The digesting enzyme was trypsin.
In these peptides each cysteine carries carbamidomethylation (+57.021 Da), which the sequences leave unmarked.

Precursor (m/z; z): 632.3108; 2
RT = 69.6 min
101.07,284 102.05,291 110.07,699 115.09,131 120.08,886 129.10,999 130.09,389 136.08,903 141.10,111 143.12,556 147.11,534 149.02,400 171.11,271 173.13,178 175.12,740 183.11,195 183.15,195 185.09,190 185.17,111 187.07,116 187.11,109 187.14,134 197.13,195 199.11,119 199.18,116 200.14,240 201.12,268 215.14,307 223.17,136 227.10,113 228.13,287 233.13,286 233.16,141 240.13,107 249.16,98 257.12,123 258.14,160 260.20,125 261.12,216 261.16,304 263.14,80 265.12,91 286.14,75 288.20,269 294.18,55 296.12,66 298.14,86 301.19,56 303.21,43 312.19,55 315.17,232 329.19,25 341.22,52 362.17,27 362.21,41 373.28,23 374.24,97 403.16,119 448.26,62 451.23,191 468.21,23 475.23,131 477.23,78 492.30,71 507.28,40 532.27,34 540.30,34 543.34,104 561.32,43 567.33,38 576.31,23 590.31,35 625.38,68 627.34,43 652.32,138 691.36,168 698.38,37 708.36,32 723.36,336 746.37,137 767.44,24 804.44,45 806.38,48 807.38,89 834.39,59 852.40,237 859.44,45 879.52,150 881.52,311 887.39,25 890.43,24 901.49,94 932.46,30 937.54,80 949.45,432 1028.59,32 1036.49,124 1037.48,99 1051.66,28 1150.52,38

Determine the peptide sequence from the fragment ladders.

Precursor m/z = 632.3108, charge = 2+, neutral mass = 1262.607 Da.

y ions in order from the C-terminus, measured from water plus a proton (19.018):
y1 175.12: +156.10 = R
y2 288.20: +113.08 = L/I
y4 492.30: +204.10 = a mass that would fit F + G
y5 652.32: +160.02 = C(+57.02)
y6 723.36: +71.04 = A
y7 852.40: +129.04 = E
y8 949.45: +97.05 = P
y9 1036.49: +87.04 = S
y10 1150.52: +114.03 = N
Last y ion to MH+: 113.09 = L/I

Stepping through the b ions from the N-terminus, beginning from a proton (1.007):
b2 228.13: +227.12 = a mass that would fit A + R, or L/I + N, or Q + V
b3 315.17: +87.04 = S

Result: LNSPEAC[gap 204.10]LR, incomplete where a mass is shown. Mass does not tell L from I, so L stands for either.

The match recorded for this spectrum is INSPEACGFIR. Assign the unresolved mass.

204.10: GF, 204.090 by calculation
Whole peptide: calculated 1262.608 Da, measured 1262.607.

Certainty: 99%
Peak assignments:
175.12	y1
288.20	y2
492.30	y4
652.32	y5
723.36	y6
852.40	y7
949.45	y8
475.23	y8++
1036.49	y9
1150.52	y10
228.13	b2
315.17	b3
834.39	y7-H2O
298.14	b3-NH3
200.14	a2
102.05	Imm-E
120.08	Imm-F